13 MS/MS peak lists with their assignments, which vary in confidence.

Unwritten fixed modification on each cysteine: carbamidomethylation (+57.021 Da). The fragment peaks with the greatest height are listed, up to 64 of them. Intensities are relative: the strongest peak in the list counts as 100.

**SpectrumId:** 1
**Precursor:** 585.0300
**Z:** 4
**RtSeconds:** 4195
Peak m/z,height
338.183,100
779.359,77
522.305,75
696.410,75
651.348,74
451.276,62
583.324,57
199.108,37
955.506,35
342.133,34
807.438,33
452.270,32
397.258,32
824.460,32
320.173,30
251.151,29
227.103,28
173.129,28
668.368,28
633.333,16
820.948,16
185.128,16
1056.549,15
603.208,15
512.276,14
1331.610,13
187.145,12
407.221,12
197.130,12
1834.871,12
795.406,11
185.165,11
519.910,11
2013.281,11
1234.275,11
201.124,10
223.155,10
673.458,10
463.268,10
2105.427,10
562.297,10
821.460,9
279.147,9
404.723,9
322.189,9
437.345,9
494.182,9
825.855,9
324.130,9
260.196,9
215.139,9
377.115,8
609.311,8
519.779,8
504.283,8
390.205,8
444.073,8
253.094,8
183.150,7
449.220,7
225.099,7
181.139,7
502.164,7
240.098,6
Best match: SIHLAEQPEDCTMQLADHIK selected as M+1, likely, 75%; alternatively SIHLAEQ[Deamidated]PEDCTMQLADHIK, unlikely, 15%
Protein match: Dynactin subunit 1 (DCTN1, Q14203)
Protein's organism: Homo sapiens
Observed mass: 2336.091 Da (M+1 peak)
Identified fragments, assuming the first: 338.183 (b3), 779.359 (y13^2), 522.305 (b5), 696.410 (y6), 651.348 (b6), 583.324 (y5), 199.108 (internal PE-CO), 955.506 (y8), 342.133 (internal PED), 807.438 (y7-NH3), 397.258 (y3), 824.460 (y7), 320.173 (b3-H2O), 251.151 (internal IH), 227.103 (internal PE), 173.129 (a2), 633.333 (b6-H2O), 185.128 (internal LA), 1056.549 (y9), 603.208 (internal PEDCT), 512.276 (y4), 1331.610 (y11), 519.910 (y13^3), 201.124 (b2), 223.155 (internal IH-CO), 322.189 (internal HLA), 324.130 (internal ADH), 260.196 (y2), 377.115 (internal DCT), 519.779 (y9-H2O^2), 390.205 (b7^2), 253.094 (internal DH), 225.099 (internal DH-CO), 502.164 (internal PEDC)

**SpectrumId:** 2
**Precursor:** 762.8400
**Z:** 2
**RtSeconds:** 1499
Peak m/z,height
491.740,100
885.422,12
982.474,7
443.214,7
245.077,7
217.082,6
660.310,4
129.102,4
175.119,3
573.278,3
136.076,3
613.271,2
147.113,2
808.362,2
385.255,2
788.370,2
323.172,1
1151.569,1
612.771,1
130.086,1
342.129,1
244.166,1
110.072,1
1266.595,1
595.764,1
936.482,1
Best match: [Acetyl]-QQDEPPQSPWDR, confident, 99%
Modifications: acetylation on the N-terminus
Monoisotopic mass: 1523.6641 Da
Explained intensity: 87%
Protein match: Apolipoprotein A-I (APOA1, P02647)
Protein's organism: Homo sapiens
Observed mass: 1523.665 Da
Order taken from the database: Q1-E4, P9-D11
Identified fragments: 491.740 (y8^2), 885.422 (y7), 982.474 (y8), 443.214 (y7^2), 245.077 (internal DE), 217.082 (internal DE-CO), 660.310 (y5), 175.119 (y1), 573.278 (y4), 788.370 (y6), 323.172 (internal PPQ), 342.129 (internal DEP)

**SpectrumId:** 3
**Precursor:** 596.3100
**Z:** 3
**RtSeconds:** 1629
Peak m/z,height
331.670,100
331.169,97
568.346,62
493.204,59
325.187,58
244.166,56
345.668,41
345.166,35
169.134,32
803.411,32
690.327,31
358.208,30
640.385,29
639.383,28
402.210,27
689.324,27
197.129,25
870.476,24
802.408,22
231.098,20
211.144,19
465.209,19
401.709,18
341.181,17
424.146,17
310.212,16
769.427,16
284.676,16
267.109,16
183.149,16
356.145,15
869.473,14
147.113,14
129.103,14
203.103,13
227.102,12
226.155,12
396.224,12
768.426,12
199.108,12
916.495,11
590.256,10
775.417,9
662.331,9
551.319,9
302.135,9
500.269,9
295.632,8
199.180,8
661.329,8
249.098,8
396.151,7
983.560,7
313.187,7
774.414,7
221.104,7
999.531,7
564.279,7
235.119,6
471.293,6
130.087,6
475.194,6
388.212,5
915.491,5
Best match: PEEHPTLLTEAPLNPK selected as M+1, probable, 90%
Modifications: none
Monoisotopic mass: 1784.9309 Da
Explained intensity: 45%
Observed mass: 1785.908 Da (M+1 peak)
Order taken from the database: P1-E2, T6-L8
Identified fragments: 568.346 (y5), 493.204 (b4), 325.187 (internal PLN), 244.166 (y2), 358.208 (y3), 640.385 (y6+i), 639.383 (y6), 870.476 (y8+i), 465.209 (a4), 341.181 (y3-NH3), 769.427 (y7+i), 284.676 (y5^2), 356.145 (b3), 869.473 (y8), 147.113 (y1), 129.103 (y1-H2O), 227.102 (b2), 226.155 (y2-H2O), 396.224 (internal APLN), 768.426 (y7), 199.108 (a2), 590.256 (b5), 551.319 (y5-NH3), 302.135 (internal TEA), 295.632 (b5^2), 396.151 (internal EEH), 471.293 (y4), 130.087 (y1-NH3), 475.194 (b4-H2O)

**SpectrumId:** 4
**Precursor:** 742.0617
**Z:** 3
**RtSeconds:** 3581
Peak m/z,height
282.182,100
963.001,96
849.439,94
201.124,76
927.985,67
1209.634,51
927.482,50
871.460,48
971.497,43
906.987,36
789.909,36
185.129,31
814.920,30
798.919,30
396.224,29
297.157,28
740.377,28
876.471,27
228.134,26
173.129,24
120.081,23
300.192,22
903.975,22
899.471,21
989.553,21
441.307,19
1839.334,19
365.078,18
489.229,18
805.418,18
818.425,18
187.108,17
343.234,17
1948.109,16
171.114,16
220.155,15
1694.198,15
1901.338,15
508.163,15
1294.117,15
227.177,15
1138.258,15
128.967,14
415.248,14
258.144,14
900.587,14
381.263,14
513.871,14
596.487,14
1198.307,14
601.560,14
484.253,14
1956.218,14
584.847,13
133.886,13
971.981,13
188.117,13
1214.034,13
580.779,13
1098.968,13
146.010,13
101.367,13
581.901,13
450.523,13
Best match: ISVAGVTSSNVGYLAHAIHQVT, probable, 90%
Modifications: none
Monoisotopic mass: 2223.1648 Da
Explained intensity: 50%
Protein match: Aspartate aminotransferase, mitochondrial (GOT2, P00505)
Protein's organism: Homo sapiens
Observed mass: 2223.163 Da
Order taken from the database: I1-S2, G5-V6, S8-V11, G12-Y13, A15-I18, H19-T22
Identified fragments: 282.182 (b3-H2O), 963.001 (y19^2), 849.439 (y16^2), 201.124 (b2), 927.985 (y18^2+i), 1209.634 (y11), 927.482 (y18^2), 789.909 (y15-H2O^2), 185.129 (internal LA), 798.919 (y15^2), 876.471 (y8), 228.134 (internal QV), 173.129 (a2), 300.192 (b3), 989.553 (y9), 187.108 (internal SV), 171.114 (internal VA), 258.144 (internal SVA), 484.253 (y4)

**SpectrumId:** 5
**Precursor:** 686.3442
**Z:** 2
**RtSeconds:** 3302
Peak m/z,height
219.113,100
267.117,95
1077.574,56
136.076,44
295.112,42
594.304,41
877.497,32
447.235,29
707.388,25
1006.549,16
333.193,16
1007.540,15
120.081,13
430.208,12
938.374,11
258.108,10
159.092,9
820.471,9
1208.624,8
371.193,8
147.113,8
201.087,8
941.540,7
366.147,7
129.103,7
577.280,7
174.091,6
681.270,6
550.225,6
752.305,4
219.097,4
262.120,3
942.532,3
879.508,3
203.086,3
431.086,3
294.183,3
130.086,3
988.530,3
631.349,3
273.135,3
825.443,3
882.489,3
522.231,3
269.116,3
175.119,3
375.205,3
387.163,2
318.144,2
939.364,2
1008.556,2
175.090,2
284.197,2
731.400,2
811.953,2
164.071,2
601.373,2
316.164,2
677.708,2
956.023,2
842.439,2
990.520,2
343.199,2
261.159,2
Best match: YMAEGLIFNWK, confident, 99%
Modifications: none
Monoisotopic mass: 1370.6693 Da
Explained intensity: 68%
Protein match: Phosphatidylinositol-3,5-bisphosphate 3-phosphatase MTMR14 (MTMR14, Q8NCE2)
Protein's organism: Homo sapiens
Observed mass: 1370.674 Da
Order taken from the database: none
Identified fragments: 267.117 (a2), 1077.574 (y9), 136.076 (Imm-Y), 295.112 (b2), 594.304 (y4), 877.497 (y7), 447.235 (y3), 707.388 (y5), 333.193 (y2), 120.081 (Imm-F), 430.208 (y3-NH3), 258.108 (internal AEG), 159.092 (Imm-W), 820.471 (y6), 1208.624 (y10), 371.193 (internal AEGL), 147.113 (y1), 201.087 (internal AE), 366.147 (b3), 129.103 (y1-H2O), 577.280 (y4-NH3), 262.120 (internal FN), 203.086 (internal MA), 130.086 (y1-NH3), 988.530 (y8-H2O), 375.205 (internal IFN), 175.090 (internal MA-CO), 284.197 (internal GLI), 316.164 (y2-NH3), 261.159 (internal IF)

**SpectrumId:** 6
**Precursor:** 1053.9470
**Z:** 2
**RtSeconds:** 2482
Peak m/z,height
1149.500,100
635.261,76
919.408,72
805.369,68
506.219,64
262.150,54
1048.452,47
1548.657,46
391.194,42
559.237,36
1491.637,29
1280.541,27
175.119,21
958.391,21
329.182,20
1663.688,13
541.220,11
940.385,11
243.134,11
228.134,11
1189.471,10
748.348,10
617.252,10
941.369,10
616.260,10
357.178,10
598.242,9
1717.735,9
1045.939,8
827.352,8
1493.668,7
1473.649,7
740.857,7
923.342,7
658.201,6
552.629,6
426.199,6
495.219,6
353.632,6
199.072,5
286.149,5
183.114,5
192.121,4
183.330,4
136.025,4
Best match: GGLESDGPNMTENGLEDESR, confident, 99%
Modifications: none
Monoisotopic mass: 2105.8808 Da
Explained intensity: 89%
Protein match: RNA-binding protein FXR2 (FXR2, P51116)
Protein's organism: Homo sapiens
Observed mass: 2105.879 Da
Order taken from the database: G1-L3, P8-N9
Identified fragments: 1149.500 (y10), 635.261 (y5), 919.408 (y8), 805.369 (y7), 506.219 (y4), 262.150 (y2), 1048.452 (y9), 1548.657 (y14), 391.194 (y3), 559.237 (b6), 1491.637 (y13), 1280.541 (y11), 175.119 (y1), 958.391 (b10), 329.182 (a4), 1663.688 (y15), 541.220 (b6-H2O), 940.385 (y17^2), 243.134 (internal LE), 228.134 (b3), 748.348 (y6), 617.252 (y5-H2O), 941.369 (b10-NH3), 616.260 (b7), 357.178 (b4), 598.242 (b7-H2O), 827.352 (b9), 426.199 (b5-H2O)

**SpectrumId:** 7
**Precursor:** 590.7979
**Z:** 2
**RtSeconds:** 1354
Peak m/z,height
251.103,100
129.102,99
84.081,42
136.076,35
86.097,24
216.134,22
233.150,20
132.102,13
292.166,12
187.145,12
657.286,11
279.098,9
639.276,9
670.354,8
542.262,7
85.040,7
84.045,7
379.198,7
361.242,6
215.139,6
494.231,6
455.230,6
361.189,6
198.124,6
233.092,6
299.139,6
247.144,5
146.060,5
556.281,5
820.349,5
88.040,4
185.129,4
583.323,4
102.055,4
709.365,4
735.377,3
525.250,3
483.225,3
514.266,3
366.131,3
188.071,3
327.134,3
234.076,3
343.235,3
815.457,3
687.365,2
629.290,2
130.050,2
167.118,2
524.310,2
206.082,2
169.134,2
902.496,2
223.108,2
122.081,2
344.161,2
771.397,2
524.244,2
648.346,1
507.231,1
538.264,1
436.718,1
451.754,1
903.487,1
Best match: DYSKYYKTI, confident, 99%
Modifications: none
Monoisotopic mass: 1179.5812 Da
Explained intensity: 67%
Protein match: Keratin, type I cytoskeletal 10 (KRT10, P13645)
Protein's organism: Homo sapiens
Observed mass: 1179.581 Da
Order taken from the database: D1-Y2
Identified fragments: 251.103 (a2), 84.081 (Imm-K-NH3), 136.076 (Imm-Y), 86.097 (Imm-L/I), 216.134 (internal SK), 233.150 (y2), 132.102 (y1), 292.166 (internal KY), 657.286 (b5), 279.098 (b2), 639.276 (b5-H2O), 670.354 (y5-NH3), 542.262 (internal YSKY), 379.198 (internal YSK), 361.242 (y3), 215.139 (y2-H2O), 494.231 (b4), 455.230 (internal KYY), 361.189 (internal YSK-H2O), 198.124 (internal SK-H2O), 299.139 (internal YY-CO), 820.349 (b6), 88.040 (a1), 583.323 (internal KYYK), 525.250 (b8^2), 366.131 (b3), 327.134 (internal YY), 343.235 (y3-H2O), 815.457 (y6), 687.365 (y5), 629.290 (a5), 524.310 (y4), 902.496 (y7), 451.754 (y7^2)

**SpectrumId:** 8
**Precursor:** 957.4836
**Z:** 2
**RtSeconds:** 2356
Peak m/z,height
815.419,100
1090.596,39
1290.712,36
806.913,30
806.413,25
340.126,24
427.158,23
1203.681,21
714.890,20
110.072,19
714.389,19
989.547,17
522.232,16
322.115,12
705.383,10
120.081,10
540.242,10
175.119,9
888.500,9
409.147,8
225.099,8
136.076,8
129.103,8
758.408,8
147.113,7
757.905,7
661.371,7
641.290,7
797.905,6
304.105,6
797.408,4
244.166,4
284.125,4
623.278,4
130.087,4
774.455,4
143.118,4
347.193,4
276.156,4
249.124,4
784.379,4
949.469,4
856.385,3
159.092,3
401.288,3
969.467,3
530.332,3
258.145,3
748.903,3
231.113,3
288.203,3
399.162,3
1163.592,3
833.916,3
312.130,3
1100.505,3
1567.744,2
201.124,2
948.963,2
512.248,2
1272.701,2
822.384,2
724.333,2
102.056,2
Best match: [Acetyl]-NKDSHSLTTNIMEILR, probable, 90%
Modifications: acetylation on the N-terminus
Monoisotopic mass: 1912.9677 Da
Explained intensity: 74%
Protein match: Fibrinogen alpha chain (FGA, P02671)
Protein's organism: Homo sapiens
Observed mass: 1912.953 Da
Order taken from the database: N1-K2
Identified fragments: 815.419 (y14^2), 1090.596 (y9), 1290.712 (y11), 806.913 (y14-NH3^2), 806.413 (y14-H2O^2), 340.126 (internal DSH), 427.158 (internal DSHS), 1203.681 (y10), 714.890 (y12^2+i), 110.072 (Imm-H), 714.389 (y12^2), 989.547 (y8), 322.115 (internal DSH-H2O), 705.383 (y12-H2O^2), 175.119 (y1), 888.500 (y7), 225.099 (internal SH), 758.408 (y13^2+i), 757.905 (y13^2), 661.371 (y5), 774.455 (y6), 401.288 (y3), 530.332 (y4), 748.903 (y13-H2O^2), 288.203 (y2), 312.130 (internal SHS), 201.124 (internal SL), 1272.701 (y11-H2O), 102.056 (Imm-E)

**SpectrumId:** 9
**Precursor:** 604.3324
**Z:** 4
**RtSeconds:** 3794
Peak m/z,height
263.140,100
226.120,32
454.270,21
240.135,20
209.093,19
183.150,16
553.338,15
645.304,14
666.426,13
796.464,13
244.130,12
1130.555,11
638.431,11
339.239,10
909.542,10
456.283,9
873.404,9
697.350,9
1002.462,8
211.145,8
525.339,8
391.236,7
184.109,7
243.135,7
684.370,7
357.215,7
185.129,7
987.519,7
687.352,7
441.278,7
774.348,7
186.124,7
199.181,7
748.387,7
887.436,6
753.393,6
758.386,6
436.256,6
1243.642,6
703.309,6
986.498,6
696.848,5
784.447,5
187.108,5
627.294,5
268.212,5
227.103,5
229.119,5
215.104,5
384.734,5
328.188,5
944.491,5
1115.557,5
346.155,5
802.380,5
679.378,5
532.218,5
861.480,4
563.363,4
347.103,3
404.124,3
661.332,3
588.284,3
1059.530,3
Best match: DKPLKDVIIADCGKIEVEKPF, confident, 99%
Modifications: only the fixed ones
Monoisotopic mass: 2413.2927 Da
Explained intensity: 52%
Protein match: Peptidyl-prolyl cis-trans isomerase B (PPIB, P23284)
Protein's organism: Homo sapiens
Observed mass: 2413.300 Da
Order taken from the database: D1-K2, P3-L4, K5-V7, D11-K14, E16-E18, P20-F21
Identified fragments: 263.140 (y2), 226.120 (b2-H2O), 454.270 (b4), 553.338 (internal PLKDV), 666.426 (internal PLKDVI), 796.464 (b7), 244.130 (b2), 339.239 (internal KPL), 909.542 (b8), 456.283 (internal LKDV), 697.350 (y12^2+i), 391.236 (y3), 357.215 (internal LKD), 748.387 (y6), 753.393 (y13^2), 436.256 (b4-H2O), 696.848 (y12^2), 227.103 (b2-NH3), 328.188 (internal DVI), 346.155 (internal CGK), 679.378 (b6-H2O), 861.480 (y7), 347.103 (internal ADC), 404.124 (internal ADCG), 661.332 (y11^2)

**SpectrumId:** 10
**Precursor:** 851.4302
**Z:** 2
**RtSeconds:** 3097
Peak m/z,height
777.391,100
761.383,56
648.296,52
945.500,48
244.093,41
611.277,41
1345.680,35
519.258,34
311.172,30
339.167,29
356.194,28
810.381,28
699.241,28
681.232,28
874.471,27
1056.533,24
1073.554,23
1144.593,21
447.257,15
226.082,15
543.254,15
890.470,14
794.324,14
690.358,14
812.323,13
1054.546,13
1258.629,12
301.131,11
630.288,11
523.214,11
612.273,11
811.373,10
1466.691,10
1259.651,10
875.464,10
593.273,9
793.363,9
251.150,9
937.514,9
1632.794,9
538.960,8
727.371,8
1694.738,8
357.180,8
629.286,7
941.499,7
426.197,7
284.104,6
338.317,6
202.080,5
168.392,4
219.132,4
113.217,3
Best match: ENISNAQALLEYHLS, probable, 90%
Modifications: none
Monoisotopic mass: 1700.8370 Da
Explained intensity: 63%
Protein match: RNA-binding protein FXR2 (FXR2, P51116)
Protein's organism: Homo sapiens
Observed mass: 1700.846 Da
Order taken from the database: E1-N2, L14-S15
Identified fragments: 761.383 (y6), 648.296 (y5), 945.500 (y8), 244.093 (b2), 611.277 (b6-H2O), 1345.680 (y12), 519.258 (y4), 339.167 (b3-H2O), 356.194 (y3), 810.381 (b8-H2O), 874.471 (y7), 1056.533 (y9-NH3), 1073.554 (y9), 1144.593 (y10), 226.082 (b2-H2O), 543.254 (internal LEYH), 1054.546 (b10), 1258.629 (y11), 301.131 (internal YH), 630.288 (y5-H2O), 612.273 (b6-NH3), 811.373 (b8-NH3), 1466.691 (b13-NH3), 251.150 (internal HL), 357.180 (b3), 629.286 (b6), 426.197 (b4-H2O), 202.080 (internal SN), 219.132 (y2)

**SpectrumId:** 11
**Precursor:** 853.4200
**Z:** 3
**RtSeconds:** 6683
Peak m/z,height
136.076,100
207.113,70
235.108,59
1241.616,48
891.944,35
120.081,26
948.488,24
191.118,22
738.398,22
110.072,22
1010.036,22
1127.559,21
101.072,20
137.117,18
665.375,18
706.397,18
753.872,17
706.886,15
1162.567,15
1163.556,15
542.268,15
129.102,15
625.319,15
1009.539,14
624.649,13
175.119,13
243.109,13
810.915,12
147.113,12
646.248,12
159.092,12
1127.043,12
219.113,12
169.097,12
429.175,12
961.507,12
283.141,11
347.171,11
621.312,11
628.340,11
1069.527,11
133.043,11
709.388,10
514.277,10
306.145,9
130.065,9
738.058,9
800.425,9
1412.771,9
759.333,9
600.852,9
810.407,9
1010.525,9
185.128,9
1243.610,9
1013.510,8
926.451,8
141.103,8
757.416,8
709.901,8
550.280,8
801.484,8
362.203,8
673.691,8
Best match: YAADNQIYIAGHPAFVNYSTSQK, probable, 90%
Modifications: none
Monoisotopic mass: 2557.2238 Da
Explained intensity: 62%
Protein match: Heterogeneous nuclear ribonucleoprotein L (HNRNPL, P14866)
Protein's organism: Homo sapiens
Observed mass: 2557.238 Da
Order taken from the database: Y1-A2, N5-Q6, A10-H12, P13-F15, V16-Y18, S19-T20, S21-Q22
Identified fragments: 136.076 (Imm-Y), 207.113 (a2), 235.108 (b2), 1241.616 (y11), 891.944 (y16^2), 120.081 (Imm-F), 948.488 (y17^2), 191.118 (internal AF-CO), 110.072 (Imm-H), 101.072 (Imm-Q), 753.872 (y14^2), 1162.567 (y21^2), 129.102 (y1-H2O), 243.109 (internal NQ), 810.915 (y15^2+i), 147.113 (y1), 646.248 (b6-NH3), 1127.043 (y20^2), 219.113 (internal AF), 169.097 (internal PA), 429.175 (internal ADNQ), 621.312 (y11^2), 1069.527 (y19^2), 306.145 (b3), 759.333 (b7-NH3), 810.407 (y15^2), 185.128 (internal IA), 926.451 (y8), 141.103 (internal PA-CO), 550.280 (y5), 362.203 (y3)

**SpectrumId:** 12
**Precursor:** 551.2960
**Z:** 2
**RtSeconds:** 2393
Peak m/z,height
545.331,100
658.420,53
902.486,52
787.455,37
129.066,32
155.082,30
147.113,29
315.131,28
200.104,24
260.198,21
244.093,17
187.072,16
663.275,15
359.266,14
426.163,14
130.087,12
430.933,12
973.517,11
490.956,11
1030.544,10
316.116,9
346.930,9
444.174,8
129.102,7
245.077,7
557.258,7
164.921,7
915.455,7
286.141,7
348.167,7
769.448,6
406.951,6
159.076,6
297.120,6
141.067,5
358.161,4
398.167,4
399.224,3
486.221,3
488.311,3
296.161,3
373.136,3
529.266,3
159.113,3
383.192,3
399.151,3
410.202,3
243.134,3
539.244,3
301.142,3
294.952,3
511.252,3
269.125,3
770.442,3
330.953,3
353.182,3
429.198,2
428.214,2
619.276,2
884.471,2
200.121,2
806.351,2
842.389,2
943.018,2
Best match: AGADELGEVIK, confident, 99%
Modifications: none
Monoisotopic mass: 1100.5714 Da
Explained intensity: 78%
Protein match: Protein SET (SET, Q01105)
Protein's organism: Homo sapiens
Observed mass: 1100.577 Da
Order taken from the database: none
Identified fragments: 545.331 (y5), 658.420 (y6), 902.486 (y8), 787.455 (y7), 129.066 (b2), 147.113 (y1), 315.131 (b4), 200.104 (b3), 260.198 (y2), 244.093 (internal GAD), 187.072 (internal AD), 359.266 (y3), 426.163 (b5-H2O), 130.087 (y1-NH3), 973.517 (y9), 1030.544 (y10), 316.116 (internal ADE), 444.174 (b5), 129.102 (y1-H2O), 245.077 (internal DE), 557.258 (b6), 286.141 (internal GEV), 769.448 (y7-H2O), 159.076 (internal AD-CO), 297.120 (b4-H2O), 358.161 (internal DEL), 399.224 (internal LGEV), 488.311 (y4), 373.136 (internal GADE), 529.266 (a6), 243.134 (internal EL), 539.244 (b6-H2O), 429.198 (internal ADEL), 884.471 (y8-H2O), 842.389 (b9)

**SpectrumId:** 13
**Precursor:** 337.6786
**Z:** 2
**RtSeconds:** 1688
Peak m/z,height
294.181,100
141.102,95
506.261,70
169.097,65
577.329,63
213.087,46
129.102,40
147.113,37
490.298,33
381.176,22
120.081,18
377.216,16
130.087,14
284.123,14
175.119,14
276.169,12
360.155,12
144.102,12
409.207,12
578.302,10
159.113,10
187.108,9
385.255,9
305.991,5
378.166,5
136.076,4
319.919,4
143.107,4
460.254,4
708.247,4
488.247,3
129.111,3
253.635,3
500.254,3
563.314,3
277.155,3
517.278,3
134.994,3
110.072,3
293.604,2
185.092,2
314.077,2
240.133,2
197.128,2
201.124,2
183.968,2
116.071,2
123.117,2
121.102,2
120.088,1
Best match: PAPDFK, probable, 90%
Modifications: none
Monoisotopic mass: 673.3435 Da
Explained intensity: 70%
Observed mass: 673.343 Da
Order taken from the database: P1-A2
Identified fragments: 294.181 (y2), 141.102 (a2), 506.261 (y4), 169.097 (b2), 213.087 (internal PD), 129.102 (y1-H2O), 147.113 (y1), 381.176 (b4), 120.081 (Imm-F), 130.087 (y1-NH3), 284.123 (internal APD), 276.169 (y2-H2O), 360.155 (internal PDF), 409.207 (y3), 488.247 (y4-H2O), 253.635 (y4^2), 277.155 (y2-NH3), 185.092 (internal PD-CO)

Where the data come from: The sample derives from Homo sapiens. The peptide ions were fragmented by HCD.